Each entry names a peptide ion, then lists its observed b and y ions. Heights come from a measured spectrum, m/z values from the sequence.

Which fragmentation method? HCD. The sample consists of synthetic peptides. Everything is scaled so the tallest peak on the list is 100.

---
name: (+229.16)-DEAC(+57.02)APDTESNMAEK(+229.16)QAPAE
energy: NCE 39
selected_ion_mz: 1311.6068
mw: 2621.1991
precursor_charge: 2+
mzs: [219.10, 316.15, 345.20, 387.19, 474.24, 545.28, 705.31, 776.34, 872.50, 988.42, 1001.55, 1054.49, 1072.58, 1118.52, 1154.04, 1203.62, 1218.51, 1305.55, 1404.70, 1419.59, 1550.63, 1621.67, 1750.71]
intensities: [4, 15, 58, 4, 75, 52, 100, 61, 15, 30, 6, 14, 5, 19, 7, 3, 8, 3, 4, 6, 3, 3, 4]
ion: ["y2", "y3", "b1", "y4", "b2", "b3", "b4", "b5", "y6", "b7", "y7", "b15 2+", "y8", "b16 2+", "b17 2+", "y9", "b9", "b10", "y11", "b11", "b12", "b13", "b14"]

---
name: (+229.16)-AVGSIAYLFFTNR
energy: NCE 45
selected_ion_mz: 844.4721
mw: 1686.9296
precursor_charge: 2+
mzs: [175.12, 289.16, 301.21, 390.21, 400.28, 457.30, 537.28, 544.33, 657.41, 684.35, 728.45, 797.43, 891.51, 960.49, 1004.60, 1031.53, 1144.61, 1231.65, 1288.67, 1387.74]
intensities: [48, 12, 91, 10, 26, 28, 9, 77, 61, 6, 100, 5, 33, 3, 7, 5, 2, 2, 3, 3]
ion: ["y1", "y2", "b1", "y3", "b2", "b3", "y4", "b4", "b5", "y5", "b6", "y6", "b7", "y7", "b8", "y8", "y9", "y10", "y11", "y12"]

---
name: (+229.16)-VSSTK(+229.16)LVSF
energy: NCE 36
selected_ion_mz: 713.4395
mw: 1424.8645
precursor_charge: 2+
mzs: [166.09, 253.12, 329.24, 416.27, 481.31, 503.30, 537.85, 587.38, 604.35, 630.90, 822.53, 923.58, 961.61, 1010.61, 1074.69, 1097.64]
intensities: [2, 5, 40, 16, 63, 10, 100, 85, 11, 30, 6, 4, 2, 7, 2, 26]
ion: ["y1", "y2", "b1", "b2", "b5 2+", "b3", "b6 2+", "b7 2+", "b4", "b8 2+", "y5", "y6", "b5", "y7", "b6", "y8"]

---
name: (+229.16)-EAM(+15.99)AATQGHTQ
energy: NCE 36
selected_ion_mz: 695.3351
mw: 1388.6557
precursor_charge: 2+
mzs: [147.08, 248.12, 359.21, 385.18, 430.25, 442.20, 570.26, 571.78, 577.29, 622.30, 648.32, 671.31, 719.36, 742.35, 813.38, 820.41, 948.47, 1005.49, 1142.55]
intensities: [13, 69, 41, 48, 32, 32, 9, 49, 28, 51, 39, 13, 49, 5, 5, 39, 47, 100, 5]
ion: ["y1", "y2", "b1", "y3", "b2", "y4", "y5", "b9 2+", "b3", "b10 2+", "b4", "y6", "b5", "y7", "y8", "b6", "b7", "b8", "b9"]